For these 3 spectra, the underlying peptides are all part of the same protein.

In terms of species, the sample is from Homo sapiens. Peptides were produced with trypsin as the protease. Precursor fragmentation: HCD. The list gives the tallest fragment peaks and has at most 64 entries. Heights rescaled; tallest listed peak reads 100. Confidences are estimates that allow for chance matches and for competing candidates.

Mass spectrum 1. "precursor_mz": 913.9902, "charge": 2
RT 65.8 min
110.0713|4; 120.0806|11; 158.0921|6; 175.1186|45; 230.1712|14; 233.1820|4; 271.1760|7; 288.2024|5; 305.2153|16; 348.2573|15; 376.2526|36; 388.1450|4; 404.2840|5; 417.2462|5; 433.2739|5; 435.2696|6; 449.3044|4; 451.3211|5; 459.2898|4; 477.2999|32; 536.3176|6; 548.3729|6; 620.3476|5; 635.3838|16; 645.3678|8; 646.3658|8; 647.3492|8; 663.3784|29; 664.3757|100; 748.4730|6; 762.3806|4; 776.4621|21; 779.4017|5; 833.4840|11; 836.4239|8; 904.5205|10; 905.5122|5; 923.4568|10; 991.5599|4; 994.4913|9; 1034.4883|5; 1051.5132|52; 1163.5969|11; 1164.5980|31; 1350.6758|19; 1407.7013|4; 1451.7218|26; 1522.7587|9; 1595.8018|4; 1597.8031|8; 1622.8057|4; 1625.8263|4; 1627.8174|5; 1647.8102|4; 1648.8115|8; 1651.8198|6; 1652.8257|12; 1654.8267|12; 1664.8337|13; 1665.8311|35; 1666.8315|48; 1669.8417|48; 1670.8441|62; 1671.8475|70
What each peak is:
m/z 120.0806: immonium F
m/z 158.0921: y1-NH3
m/z 175.1186: y1
m/z 271.1760: y2-NH3
m/z 288.2024: y2
m/z 305.2153: whole tag
m/z 348.2573: a1
m/z 376.2526: b1
m/z 388.1450: internal SGDQ
m/z 435.2696: y3
m/z 449.3044: a2
m/z 459.2898: b2-H2O
m/z 477.2999: b2
m/z 536.3176: y4
m/z 635.3838: a3
m/z 645.3678: b3-H2O
m/z 646.3658: y5-H2O
m/z 647.3492: y5-NH3
m/z 663.3784: b3
m/z 664.3757: y5
m/z 762.3806: y6-NH3
m/z 776.4621: b4
m/z 779.4017: y6
m/z 833.4840: b5
m/z 836.4239: y7
m/z 904.5205: b6
m/z 923.4568: y8
m/z 991.5599: b7
m/z 994.4913: y9
m/z 1034.4883: y10-NH3
m/z 1051.5132: y10
m/z 1163.5969: b9
m/z 1164.5980: y11
m/z 1350.6758: y12
m/z 1451.7218: y13
m/z 1522.7587: b12-NH3
Sequence: (tmtpro)-ATWIGASGDQTFLR (confidence 0.99)

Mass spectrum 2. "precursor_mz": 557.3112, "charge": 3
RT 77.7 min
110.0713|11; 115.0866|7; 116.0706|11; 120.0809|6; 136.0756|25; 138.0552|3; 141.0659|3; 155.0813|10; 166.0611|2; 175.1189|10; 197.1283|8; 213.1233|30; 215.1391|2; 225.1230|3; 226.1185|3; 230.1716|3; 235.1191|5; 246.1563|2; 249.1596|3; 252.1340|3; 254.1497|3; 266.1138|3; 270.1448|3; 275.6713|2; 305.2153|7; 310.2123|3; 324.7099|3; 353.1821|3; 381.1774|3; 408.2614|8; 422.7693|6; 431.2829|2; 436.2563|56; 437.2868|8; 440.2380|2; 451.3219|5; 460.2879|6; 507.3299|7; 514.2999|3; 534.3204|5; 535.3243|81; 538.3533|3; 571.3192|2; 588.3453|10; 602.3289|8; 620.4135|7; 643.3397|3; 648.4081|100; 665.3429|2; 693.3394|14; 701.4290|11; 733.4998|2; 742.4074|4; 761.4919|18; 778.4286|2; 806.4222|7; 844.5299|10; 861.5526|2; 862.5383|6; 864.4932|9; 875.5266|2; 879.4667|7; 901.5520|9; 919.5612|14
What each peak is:
m/z 136.0756: immonium Y
m/z 175.1189: y1
m/z 246.1563: y2
m/z 305.2153: whole tag
m/z 408.2614: a1
m/z 436.2563: b1
m/z 460.2879: y4
m/z 571.3192: y5-NH3
m/z 588.3453: y5
m/z 665.3429: a3
m/z 693.3394: b3
m/z 701.4290: y6
m/z 778.4286: a4
m/z 806.4222: b4
m/z 864.4932: y7
Sequence: (tmtpro)-MPC(cam)LYLQTLAR (confidence 0.99)

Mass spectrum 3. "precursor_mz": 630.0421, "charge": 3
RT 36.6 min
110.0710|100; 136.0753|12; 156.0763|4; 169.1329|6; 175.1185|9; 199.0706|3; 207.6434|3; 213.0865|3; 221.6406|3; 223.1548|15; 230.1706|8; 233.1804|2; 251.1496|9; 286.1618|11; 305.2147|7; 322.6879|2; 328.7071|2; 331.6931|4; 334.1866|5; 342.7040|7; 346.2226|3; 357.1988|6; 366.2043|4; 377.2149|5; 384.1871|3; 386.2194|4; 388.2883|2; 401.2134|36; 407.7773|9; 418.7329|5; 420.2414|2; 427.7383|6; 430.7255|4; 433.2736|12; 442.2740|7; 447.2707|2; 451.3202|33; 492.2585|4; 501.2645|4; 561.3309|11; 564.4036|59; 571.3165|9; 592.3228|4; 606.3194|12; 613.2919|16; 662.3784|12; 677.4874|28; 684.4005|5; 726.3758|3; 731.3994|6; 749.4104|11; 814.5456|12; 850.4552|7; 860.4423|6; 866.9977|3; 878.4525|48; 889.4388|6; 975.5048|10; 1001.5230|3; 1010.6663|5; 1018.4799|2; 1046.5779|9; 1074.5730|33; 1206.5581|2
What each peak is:
m/z 110.0710: immonium H
m/z 223.1548: internal HI-CO
m/z 251.1496: internal HI
m/z 305.2147: whole tag
m/z 334.1866: internal PVH
m/z 407.7773: y4++
m/z 433.2736: b1
m/z 447.2707: internal PVHI
m/z 451.3202: y1
m/z 561.3309: b2
m/z 564.4036: y2
m/z 606.3194: b8++
m/z 662.3784: b3
m/z 677.4874: y3
m/z 731.3994: b4-H2O
m/z 749.4104: b4
m/z 814.5456: y4
m/z 850.4552: a5
m/z 860.4423: b5-H2O
m/z 878.4525: b5
m/z 975.5048: b6
m/z 1010.6663: y6
m/z 1046.5779: a7
m/z 1074.5730: b7
Sequence: (tmtpro)-QQTSEPVHILK(tmtpro) (confidence 0.99)
Further peaks fit a co-eluting peptide: (tmtpro)-HELSTEYIPDPER, 3+, precursor 630.66. Ions: y1 175.1185, y3 401.2134, b2 571.3165, y5 613.2919, b3 684.4005, y6 726.3758, y7 889.4388, b6 1001.5230, y8 1018.4799, y10 1206.5581

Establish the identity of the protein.
E3 ubiquitin-protein ligase MYCBP2 (MYCBP2, O75592).